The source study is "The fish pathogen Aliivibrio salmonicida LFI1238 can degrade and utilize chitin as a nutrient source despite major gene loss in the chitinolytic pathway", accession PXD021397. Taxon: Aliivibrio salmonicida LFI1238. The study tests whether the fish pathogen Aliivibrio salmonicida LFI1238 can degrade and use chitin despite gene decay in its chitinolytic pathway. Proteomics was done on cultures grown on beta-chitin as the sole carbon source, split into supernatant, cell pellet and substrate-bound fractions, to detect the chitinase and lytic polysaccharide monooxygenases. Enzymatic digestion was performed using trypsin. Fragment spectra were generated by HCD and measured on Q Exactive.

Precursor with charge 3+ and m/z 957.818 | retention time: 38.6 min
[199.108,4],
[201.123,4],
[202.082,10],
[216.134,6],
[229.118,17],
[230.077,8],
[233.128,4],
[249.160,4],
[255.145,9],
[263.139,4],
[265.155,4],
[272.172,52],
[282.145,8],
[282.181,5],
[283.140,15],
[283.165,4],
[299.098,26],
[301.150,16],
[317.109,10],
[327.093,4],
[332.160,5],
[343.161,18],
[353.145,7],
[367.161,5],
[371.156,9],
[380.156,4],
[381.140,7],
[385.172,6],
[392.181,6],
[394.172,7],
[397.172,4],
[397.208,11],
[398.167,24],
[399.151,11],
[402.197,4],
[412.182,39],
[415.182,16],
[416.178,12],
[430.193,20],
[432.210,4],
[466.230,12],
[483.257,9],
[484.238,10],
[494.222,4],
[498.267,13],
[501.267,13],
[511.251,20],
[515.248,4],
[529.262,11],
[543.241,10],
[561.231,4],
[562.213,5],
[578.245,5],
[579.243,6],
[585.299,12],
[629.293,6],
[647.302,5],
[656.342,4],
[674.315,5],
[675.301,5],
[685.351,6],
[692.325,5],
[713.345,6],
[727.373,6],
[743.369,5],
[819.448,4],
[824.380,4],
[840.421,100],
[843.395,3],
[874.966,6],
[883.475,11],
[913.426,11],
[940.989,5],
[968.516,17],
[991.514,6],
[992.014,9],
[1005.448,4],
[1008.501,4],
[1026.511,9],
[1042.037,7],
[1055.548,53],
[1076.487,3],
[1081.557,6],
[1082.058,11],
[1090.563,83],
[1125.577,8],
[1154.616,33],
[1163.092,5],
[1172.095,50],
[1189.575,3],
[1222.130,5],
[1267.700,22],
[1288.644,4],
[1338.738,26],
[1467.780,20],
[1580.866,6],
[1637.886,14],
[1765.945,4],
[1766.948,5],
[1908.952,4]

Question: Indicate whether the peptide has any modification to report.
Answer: No, nothing to report.

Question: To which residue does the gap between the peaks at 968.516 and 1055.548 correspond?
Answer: For a gap of 87.032, the match is serine (S), with residue mass 87.032.

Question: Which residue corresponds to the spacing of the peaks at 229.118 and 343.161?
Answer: The spacing comes out at 114.043. That corresponds to asparagine (N), residue mass 114.043.

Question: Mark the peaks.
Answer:
| m/z | ion |
|---|---|
| 272.172 | y2 +PR |
| 498.267 | y4 +PE |
| 585.299 | y5 +S |
| 656.342 | y6 +A |
| 743.369 | y7 +S |
| 840.421 | y8 +P |
| 968.516 | y9 +K |
| 1055.548 | y10 +S |
| 1154.616 | y11 +V |
| 1267.700 | y12 +L |
| 1338.738 | y13 +A |
| 1467.780 | y14 +E |
| 1580.866 | y15 +L |
| 1637.886 | y16 +G |
| 819.448 | y16^2+ |
| 1765.945 | y17 +Q |
| 883.475 | y17^2+ |
| 940.989 | y18^2+ +D |
| 991.514 | y19^2+ +T |
| 1042.037 | y20^2+ +T |
| 1090.563 | y21^2+ +P |
| 1172.095 | y22^2+ +Y |
| 229.118 | b2 +LD |
| 343.161 | b3 +N |
| 430.193 | b4 +S |
| 529.262 | b5 +V |
| 692.325 | b6 +Y |
| 255.145 | y2-NH3 |
| 874.966 | y17-NH3^2+ |
| 1081.557 | y21-H2O^2+ |
| 1082.058 | y21-NH3^2+ |
| 1163.092 | y22-H2O^2+ |
| 412.182 | b4-H2O |
| 511.251 | b5-H2O |
| 674.315 | b6-H2O |
| 675.301 | b6-NH3 |
| 201.123 | a2 |
| 402.197 | a4 |
| 501.267 | a5 |
| 199.108 | internal PT |
| 202.082 | internal NS |
| 216.134 | internal SK |
| 230.077 | internal DN |
| 263.139 | internal VY |
| 283.140 | internal NSV-H2O |
| 299.098 | internal DNS-H2O |
| 301.150 | internal NSV |
| 317.109 | internal DNS |
| 385.172 | internal ASPE |
| 415.182 | internal PTTD |
| 416.178 | internal DNSV |
| 543.241 | internal PTTDQ |
| 992.014 | y19^2+ M+1 |
| 1766.948 | y17 M+1 |

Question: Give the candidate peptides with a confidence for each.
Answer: LDNSVYPTTDQGLEALVSKPSASPEPR (prob. 99%)

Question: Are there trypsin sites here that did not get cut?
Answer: No missed sites.

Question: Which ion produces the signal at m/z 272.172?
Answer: The peak at m/z 272.172 is y2: the last 2 residues (PR), charge 1+.

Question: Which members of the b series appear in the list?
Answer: b2, b3, b4, b5 and b6.

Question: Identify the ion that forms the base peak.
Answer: Assignment for m/z 840.421: y8, i.e. the last 8 residues (PSASPEPR), charge 1+.